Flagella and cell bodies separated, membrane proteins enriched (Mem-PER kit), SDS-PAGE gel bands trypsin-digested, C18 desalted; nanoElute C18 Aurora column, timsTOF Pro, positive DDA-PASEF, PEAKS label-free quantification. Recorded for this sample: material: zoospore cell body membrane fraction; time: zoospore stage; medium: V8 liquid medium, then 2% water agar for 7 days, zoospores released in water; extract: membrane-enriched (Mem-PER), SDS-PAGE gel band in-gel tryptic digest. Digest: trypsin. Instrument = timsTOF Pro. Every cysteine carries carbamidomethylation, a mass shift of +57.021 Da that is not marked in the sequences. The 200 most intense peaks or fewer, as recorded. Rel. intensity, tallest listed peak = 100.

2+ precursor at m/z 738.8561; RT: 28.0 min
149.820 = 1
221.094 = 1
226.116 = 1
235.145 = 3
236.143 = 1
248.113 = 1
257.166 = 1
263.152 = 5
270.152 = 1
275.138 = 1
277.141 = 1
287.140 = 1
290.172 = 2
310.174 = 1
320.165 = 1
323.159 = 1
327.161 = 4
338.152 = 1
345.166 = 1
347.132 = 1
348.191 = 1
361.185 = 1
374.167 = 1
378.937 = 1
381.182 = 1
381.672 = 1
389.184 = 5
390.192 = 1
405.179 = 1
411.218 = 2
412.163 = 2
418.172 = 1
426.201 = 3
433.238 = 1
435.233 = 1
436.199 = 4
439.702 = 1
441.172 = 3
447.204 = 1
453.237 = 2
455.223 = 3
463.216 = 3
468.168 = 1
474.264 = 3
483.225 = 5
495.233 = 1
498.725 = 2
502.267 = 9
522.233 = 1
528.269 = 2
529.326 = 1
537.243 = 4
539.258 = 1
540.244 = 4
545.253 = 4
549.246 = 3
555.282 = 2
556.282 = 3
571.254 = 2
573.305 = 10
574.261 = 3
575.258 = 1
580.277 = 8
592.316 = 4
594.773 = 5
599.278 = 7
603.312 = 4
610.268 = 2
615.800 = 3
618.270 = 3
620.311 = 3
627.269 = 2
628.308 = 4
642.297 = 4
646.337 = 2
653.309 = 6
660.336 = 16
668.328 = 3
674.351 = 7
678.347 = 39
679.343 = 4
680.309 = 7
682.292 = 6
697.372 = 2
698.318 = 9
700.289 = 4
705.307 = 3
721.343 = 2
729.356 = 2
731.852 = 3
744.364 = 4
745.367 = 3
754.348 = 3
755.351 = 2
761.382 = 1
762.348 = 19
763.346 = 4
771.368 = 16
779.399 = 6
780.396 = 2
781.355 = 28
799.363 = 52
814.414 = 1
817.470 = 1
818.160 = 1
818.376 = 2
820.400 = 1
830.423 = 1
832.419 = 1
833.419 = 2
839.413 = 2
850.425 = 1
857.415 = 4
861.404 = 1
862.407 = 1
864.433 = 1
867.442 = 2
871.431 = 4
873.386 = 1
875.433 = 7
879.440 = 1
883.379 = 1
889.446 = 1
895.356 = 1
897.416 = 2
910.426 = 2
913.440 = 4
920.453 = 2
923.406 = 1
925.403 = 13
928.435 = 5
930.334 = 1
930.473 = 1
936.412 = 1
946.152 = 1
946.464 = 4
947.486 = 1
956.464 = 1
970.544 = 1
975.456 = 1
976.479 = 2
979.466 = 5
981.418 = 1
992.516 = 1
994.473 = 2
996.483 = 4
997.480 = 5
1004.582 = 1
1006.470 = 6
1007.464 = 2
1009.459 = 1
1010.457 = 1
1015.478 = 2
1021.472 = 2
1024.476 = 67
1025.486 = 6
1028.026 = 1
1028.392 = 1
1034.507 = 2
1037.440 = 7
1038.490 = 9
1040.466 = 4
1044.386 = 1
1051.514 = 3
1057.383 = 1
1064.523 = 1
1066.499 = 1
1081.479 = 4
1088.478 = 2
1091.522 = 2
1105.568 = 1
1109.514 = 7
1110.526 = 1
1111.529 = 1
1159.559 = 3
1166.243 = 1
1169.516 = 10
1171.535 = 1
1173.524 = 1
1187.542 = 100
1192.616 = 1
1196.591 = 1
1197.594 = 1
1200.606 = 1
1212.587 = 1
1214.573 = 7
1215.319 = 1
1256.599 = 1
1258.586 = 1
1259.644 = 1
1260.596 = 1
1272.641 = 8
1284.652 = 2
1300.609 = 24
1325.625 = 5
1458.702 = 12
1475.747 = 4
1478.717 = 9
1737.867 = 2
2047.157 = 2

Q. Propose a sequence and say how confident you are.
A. {"VYYGGSATPQYLAS": "99%"}

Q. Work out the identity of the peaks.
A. 221.094 is internal YG, 235.145 is a_2, 290.172 is y_3, 348.191 is internal YLA, 389.184 is internal PQY, 426.201 is b_3, 435.233 is y_4-H2O, 453.237 is y_4, 483.225 is b_4, 502.267 is internal PQYL, 522.233 is b_5-H2O, 540.244 is b_5, 573.305 is internal PQYLA, 627.269 is b_6, 660.336 is y_6-H2O, 678.347 is y_6, 680.309 is b_7-H2O, 698.318 is b_7, 761.382 is y_7-H2O, 771.368 is a_8, 779.399 is y_7, 780.396 is y_7 M+1, 781.355 is b_8-H2O, 799.363 is b_8, 832.419 is y_8-H2O, 833.419 is y_8-NH3, 850.425 is y_8, 920.453 is y_9-NH3, 976.479 is y_10-H2O, 994.473 is y_10, 996.483 is a_10, 997.480 is a_10 M+1, 1006.470 is b_10-H2O, 1024.476 is b_10, 1025.486 is b_10 M+1, 1051.514 is y_11, 1169.516 is b_11-H2O, 1187.542 is b_11, 1214.573 is y_12, 1300.609 is b_12